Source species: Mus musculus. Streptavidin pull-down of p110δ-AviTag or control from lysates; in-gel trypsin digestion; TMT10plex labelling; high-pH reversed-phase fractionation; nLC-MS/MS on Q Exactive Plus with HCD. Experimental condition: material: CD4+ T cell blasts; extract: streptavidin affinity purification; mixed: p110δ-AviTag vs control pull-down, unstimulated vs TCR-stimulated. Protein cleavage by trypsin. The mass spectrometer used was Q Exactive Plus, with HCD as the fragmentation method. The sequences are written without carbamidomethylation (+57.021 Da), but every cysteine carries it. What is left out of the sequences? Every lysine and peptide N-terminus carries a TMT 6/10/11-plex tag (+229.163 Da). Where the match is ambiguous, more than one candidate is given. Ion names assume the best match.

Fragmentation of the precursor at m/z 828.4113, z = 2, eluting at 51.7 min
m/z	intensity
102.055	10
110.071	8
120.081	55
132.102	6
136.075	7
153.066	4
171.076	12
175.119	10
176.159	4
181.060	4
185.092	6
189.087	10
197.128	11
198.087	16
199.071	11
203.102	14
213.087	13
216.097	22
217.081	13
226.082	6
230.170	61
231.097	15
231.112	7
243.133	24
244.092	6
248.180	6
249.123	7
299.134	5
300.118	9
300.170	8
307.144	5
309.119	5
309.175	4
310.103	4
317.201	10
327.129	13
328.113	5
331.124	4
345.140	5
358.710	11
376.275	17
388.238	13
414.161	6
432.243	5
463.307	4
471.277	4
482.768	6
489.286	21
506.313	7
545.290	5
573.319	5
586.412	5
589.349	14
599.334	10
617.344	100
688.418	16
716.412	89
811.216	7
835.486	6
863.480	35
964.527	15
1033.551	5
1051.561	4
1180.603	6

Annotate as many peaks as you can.
132.102 is y1 +L; 317.201 is b1 +S; 388.238 is b2 +A; 489.286 is b3 +T; 617.344 is b4 +Q; 716.412 is b5 +V; 863.480 is b6 +F; 964.527 is b7 +T; 1051.561 is b8 +S; 1180.603 is b9 +E; 243.133 is y2-H2O; 471.277 is b3-H2O; 599.334 is b4-H2O; 1033.551 is b8-H2O; 589.349 is a4; 688.418 is a5; 835.486 is a6; 171.076 is internal TS-H2O; 189.087 is internal TS; 198.087 is internal NT-H2O; 199.071 is internal SE-H2O; 203.102 is internal TE-CO; 213.087 is internal TE-H2O; 216.097 is internal NT; 217.081 is internal SE; 226.082 is internal EN-H2O; 231.097 is internal TE; 231.112 is internal FT-H2O; 244.092 is internal EN; 249.123 is internal FT; 327.129 is internal ENT-H2O; 331.124 is internal SEN; 345.140 is internal ENT; 102.055 is imm E; 120.081 is imm F; 230.170 is cleaved tag

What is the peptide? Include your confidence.
SATQVFTSENTEL, probability 0.90

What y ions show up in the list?
y1.

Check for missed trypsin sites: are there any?
Missed cleavages: none.

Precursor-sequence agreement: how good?
m/z calculated: 828.4199. Resulting error: -10.4 ppm.